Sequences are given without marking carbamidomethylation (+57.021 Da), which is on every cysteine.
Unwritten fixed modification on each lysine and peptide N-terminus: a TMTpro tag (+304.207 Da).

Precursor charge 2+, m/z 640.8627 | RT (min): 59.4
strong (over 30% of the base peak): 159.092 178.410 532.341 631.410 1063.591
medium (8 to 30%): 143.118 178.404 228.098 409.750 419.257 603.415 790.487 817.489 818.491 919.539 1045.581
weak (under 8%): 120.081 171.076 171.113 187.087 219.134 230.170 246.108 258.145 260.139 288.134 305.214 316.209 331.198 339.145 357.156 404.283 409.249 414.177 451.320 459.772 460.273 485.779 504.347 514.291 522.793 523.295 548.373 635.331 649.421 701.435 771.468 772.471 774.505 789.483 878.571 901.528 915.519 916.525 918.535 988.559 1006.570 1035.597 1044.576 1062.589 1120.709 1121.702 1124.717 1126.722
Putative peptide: NLVWTSGIS
Est. probability: 99%
Modified residues: only the fixed ones | Mass error: +0.9 ppm | Cleavages seen: 6 of 8 | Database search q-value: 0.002 | Species: Homo sapiens | Observed mass: 1279.711 Da | Cleavage: one end was not made by the enzyme
Peak identities:
631.410  b3
532.341  b2
159.092  imm. W
817.489  b4
419.257  b1
143.118  int. GI-CO
228.098  int. TSG-H2O
603.415  a3
1062.589  b7
305.214  cleaved tag
219.134  y2
504.347  a2
258.145  y3-H2O
1044.576  b7-H2O
918.535  b5
288.134  int. WT
260.139  int. WT-CO
171.113  int. GI
246.108  int. TSG

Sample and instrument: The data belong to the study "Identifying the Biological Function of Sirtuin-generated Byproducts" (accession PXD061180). The sample analysed here came from Homo sapiens. Sample details: strain: HCT116; material: cell lysate; extract: soluble fraction after 48-58 °C heat gradient; multiplexed treatments: water control, O-acetyl-ADP-ribose, ADP-ribose, nicotinamide, NAD, AMP (1 mM each). For digestion, trypsin was used. MS instrument: Orbitrap Fusion Lumos | fragmentation: HCD.